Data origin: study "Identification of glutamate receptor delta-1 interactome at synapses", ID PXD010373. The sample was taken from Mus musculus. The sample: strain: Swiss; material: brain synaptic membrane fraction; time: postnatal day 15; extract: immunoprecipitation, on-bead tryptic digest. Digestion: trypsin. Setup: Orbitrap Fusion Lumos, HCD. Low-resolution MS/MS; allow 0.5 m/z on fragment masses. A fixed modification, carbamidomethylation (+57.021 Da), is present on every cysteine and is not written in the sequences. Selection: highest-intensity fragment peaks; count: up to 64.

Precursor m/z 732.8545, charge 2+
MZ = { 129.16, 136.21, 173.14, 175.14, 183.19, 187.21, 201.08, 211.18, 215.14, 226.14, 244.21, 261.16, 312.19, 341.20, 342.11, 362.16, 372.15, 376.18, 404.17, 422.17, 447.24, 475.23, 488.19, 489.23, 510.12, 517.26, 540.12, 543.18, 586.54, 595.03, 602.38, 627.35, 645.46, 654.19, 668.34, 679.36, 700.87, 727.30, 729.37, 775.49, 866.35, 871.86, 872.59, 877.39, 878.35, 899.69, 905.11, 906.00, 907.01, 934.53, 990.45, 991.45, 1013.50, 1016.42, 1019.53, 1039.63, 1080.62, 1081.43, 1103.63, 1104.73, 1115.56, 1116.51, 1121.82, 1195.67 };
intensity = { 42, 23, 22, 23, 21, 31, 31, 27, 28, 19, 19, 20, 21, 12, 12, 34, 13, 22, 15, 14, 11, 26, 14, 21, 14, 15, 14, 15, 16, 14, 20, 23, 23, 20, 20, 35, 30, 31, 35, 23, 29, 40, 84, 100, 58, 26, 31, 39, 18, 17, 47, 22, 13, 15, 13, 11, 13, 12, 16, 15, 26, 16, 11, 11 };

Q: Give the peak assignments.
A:
175.14: y1 +R
877.39: y8
990.45: y9 +L
1103.63: y10 +L
215.14: b2 +VD
362.16: b3 +M(+15.99)
475.23: b4 +L
645.46: b6 +LG
627.35: b6-H2O
187.21: a2
447.24: a4
878.35: y8 iso1
991.45: y9 iso1

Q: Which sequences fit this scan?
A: VDM(+15.99)LLGAETQSER - very high